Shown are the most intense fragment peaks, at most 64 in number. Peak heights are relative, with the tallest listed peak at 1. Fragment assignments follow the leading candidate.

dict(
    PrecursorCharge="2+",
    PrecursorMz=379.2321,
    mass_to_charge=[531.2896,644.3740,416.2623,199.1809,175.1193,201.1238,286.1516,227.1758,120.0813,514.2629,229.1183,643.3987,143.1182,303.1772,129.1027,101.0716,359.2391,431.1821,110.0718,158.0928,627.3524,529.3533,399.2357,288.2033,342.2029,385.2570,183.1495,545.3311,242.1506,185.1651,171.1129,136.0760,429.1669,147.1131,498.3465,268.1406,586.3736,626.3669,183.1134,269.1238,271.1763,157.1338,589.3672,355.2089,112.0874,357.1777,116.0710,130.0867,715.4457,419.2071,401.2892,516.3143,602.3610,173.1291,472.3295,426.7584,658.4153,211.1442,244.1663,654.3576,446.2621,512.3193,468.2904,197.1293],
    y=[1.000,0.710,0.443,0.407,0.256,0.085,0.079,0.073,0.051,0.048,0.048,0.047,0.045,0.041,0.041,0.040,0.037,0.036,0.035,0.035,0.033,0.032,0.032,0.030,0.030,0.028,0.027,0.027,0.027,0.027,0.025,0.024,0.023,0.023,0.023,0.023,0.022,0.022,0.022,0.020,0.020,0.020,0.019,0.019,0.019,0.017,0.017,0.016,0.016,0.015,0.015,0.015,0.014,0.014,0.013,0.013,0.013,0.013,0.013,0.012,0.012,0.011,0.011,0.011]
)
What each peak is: 175.1193 = y1 +R | 288.2033 = y2 +L | 359.2391 = y3 +A | 416.2623 = y4 +G | 644.3740 = y6 +DL | 229.1183 = b2 +LD | 342.2029 = b3 +L | 158.0928 = y1-NH3 | 271.1763 = y2-NH3 | 399.2357 = y4-NH3 | 512.3193 = y5-NH3 | 626.3669 = y6-H2O | 627.3524 = y6-NH3 | 201.1238 = a2 | 143.1182 = int(LG-CO) | 171.1129 = int(LG) | 242.1506 = int(LGA) | 357.1777 = int(DLGA) | 112.0874 = Imm-R-NH3
Call: LDLGALR
Estimated probability: 0.99
PTMs: none; Monoisotopic mass: 756.4494 Da; From protein: UDP-N-acetylglucosamine transferase subunit ALG13 (Tb06.28P18.1180, Q585L5); Residues: 388-394; Species: Trypanosoma brucei; Residues the ladder does not order: none

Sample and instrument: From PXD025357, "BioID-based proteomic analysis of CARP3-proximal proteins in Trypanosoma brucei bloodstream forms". Species: Trypanosoma brucei. Digest: trypsin. Instrument: Q Exactive. Fragments with a clear isotope pattern were recalculated as singly charged ions.